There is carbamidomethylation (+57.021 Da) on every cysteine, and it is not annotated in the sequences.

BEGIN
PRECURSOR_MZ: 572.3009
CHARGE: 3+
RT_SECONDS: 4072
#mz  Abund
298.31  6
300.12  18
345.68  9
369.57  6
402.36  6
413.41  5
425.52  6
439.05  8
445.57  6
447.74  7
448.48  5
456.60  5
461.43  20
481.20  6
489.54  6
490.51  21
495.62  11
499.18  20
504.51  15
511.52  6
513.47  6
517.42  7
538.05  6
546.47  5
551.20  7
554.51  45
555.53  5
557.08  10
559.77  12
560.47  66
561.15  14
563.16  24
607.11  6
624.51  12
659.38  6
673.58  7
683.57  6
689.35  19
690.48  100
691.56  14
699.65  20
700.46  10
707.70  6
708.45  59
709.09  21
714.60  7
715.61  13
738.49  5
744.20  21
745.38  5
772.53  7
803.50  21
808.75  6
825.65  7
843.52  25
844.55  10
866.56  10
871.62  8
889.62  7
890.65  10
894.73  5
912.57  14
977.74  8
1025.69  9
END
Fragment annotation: 298.31 y2 | 461.43 y3 | 690.48 y5 | 345.68 y5++ | 803.50 y6 | 402.36 y6++ | 890.65 y7 | 977.74 y8 | 489.54 y8++ | 546.47 y9++ | 708.45 y12++ | 624.51 b5 | 738.49 b6 | 825.65 b7 | 413.41 b7++ | 912.57 b8 | 1025.69 b9 | 513.47 b9++ | 699.65 y12-H2O++ | 504.51 b9-H2O++ | 691.56 y5 13C
Peptide: YK[Label:13C(6)15N(2)]PQVNSSINDYIR[Label:13C(6)15N(4)] 0.99
Modifications: a heavy SILAC label on K2 and a heavy SILAC label on R14
Theoretical neutral mass: 1713.8805 Da
Precursor error: +0.2 ppm
Share of listed intensity explained: 40%
Backbone bonds with an ion: 8 of 13
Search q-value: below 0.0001
Stretches of unproven order: Y1-K2, P3-V5, N10-D11, I13-R14

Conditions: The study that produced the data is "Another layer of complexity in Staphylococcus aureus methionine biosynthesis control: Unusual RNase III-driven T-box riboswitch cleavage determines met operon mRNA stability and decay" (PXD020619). The biological source of the sample is Staphylococcus aureus subsp. aureus str. Newman. The digest was prepared with trypsin. Fragmentation mode: CID. MS2 resolution: low (0.5 m/z tolerance).